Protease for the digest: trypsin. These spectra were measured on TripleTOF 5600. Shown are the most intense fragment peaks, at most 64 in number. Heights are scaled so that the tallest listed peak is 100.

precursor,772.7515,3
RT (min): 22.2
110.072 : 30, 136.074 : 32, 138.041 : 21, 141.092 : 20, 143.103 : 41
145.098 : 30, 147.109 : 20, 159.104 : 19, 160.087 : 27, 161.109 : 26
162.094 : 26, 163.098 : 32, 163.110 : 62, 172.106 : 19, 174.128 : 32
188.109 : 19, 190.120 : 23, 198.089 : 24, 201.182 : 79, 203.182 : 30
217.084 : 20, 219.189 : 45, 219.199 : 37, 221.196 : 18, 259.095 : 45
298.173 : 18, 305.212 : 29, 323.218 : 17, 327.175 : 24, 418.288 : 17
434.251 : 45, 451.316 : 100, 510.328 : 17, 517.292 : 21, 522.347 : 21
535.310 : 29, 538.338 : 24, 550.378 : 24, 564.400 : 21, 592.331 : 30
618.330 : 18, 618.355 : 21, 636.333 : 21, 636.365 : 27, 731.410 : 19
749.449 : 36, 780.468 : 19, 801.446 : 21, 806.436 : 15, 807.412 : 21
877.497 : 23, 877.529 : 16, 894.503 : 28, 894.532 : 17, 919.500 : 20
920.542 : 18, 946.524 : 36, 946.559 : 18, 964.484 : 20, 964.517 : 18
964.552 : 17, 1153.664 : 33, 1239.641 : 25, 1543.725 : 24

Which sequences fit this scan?
1. [+304.2054]-ETTLQSISEENESLK[+304.2054]: very strong

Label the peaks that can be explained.
451.32: y1 +K[+304.2054], 564.40: y2 +L, 780.47: y4 +ES, 894.53: y5 +N, 1239.64: y8 +SEE, 434.25: b1 +[+304.2054]-E, 535.31: b2 +T, 749.45: b4 +TL, 877.50: b5 +Q, 964.52: b6 +S, 517.29: b2-H2O, 618.33: b3-H2O, 731.41: b4-H2O, 946.52: b6-H2O, 305.21: tag ion

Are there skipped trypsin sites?
Zero missed sites.

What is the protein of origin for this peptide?
Interactor of constitutive active ROPs 3 (Ahy_A03g016829, A0A445E4N7), residues 448 to 462 (not unique: other genes encoding it, 1).

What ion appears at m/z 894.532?
What appears at m/z 894.532 is y5, namely the last 5 residues (NESLK), charge 1+.

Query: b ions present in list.
b1, b2, b4, b5 and b6.